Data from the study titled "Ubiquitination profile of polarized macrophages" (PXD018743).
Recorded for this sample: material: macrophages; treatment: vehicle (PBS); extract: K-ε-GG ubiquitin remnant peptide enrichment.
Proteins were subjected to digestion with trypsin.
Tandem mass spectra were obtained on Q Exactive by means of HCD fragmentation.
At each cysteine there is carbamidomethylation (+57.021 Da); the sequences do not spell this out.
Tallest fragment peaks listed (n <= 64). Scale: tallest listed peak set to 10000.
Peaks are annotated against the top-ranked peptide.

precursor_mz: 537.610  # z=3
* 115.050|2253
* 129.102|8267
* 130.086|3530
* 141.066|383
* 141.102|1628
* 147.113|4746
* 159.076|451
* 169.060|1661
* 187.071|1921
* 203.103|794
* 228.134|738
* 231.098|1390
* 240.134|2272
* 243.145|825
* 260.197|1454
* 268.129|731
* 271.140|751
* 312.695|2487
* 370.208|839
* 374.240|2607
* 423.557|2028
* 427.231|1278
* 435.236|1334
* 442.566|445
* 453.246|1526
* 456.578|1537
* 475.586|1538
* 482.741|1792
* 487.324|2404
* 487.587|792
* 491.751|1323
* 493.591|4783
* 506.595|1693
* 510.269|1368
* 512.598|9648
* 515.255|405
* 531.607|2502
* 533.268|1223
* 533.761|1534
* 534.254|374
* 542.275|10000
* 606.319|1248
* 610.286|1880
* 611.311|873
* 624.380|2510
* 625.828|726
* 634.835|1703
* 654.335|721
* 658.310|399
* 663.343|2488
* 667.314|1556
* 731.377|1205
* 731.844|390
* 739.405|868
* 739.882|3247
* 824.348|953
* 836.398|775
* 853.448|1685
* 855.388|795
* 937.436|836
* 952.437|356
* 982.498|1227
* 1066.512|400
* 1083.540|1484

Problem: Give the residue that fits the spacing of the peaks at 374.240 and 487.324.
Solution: The residue matching the gap of 113.084 is leucine or isoleucine (L/I), residue mass 113.084.

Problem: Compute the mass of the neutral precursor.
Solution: The m/z less the proton mass (1.00728), all multiplied by 3, is 1609.808 Da.

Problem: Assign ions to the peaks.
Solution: [(542.275, "y9++"), (129.102, "y1-H2O"), (147.113, "y1"), (130.086, "y1-NH3"), (374.240, "y3"), (624.380, "y5"), (531.607, "p-H2O+++"), (663.343, "y10++"), (312.695, "y5++"), (487.324, "y4"), (187.071, "b2"), (610.286, "b10-H2O++"), (482.741, "y8-H2O++"), (853.448, "y7"), (169.060, "b2-H2O"), (667.314, "b11-H2O++"), (475.586, "y11+++"), (533.761, "y9-NH3++"), (1083.540, "y9"), (260.197, "y2"), (231.098, "internal-TE"), (510.269, "b4-H2O"), (491.751, "y8++"), (427.231, "y7++"), (982.498, "y8"), (533.268, "y9-H2O++"), (611.311, "b5-H2O"), (739.405, "y6"), (370.208, "y6++"), (855.388, "b7-NH3"), (203.103, "internal-TE-CO"), (228.134, "internal-IN"), (268.129, "b3-H2O"), (654.335, "y10-H2O++"), (159.076, "a2"), (442.566, "y10+++"), (1066.512, "y9-NH3")]

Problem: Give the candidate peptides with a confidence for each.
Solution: EGVK(gg)TENDHINLK (prob. 0.99)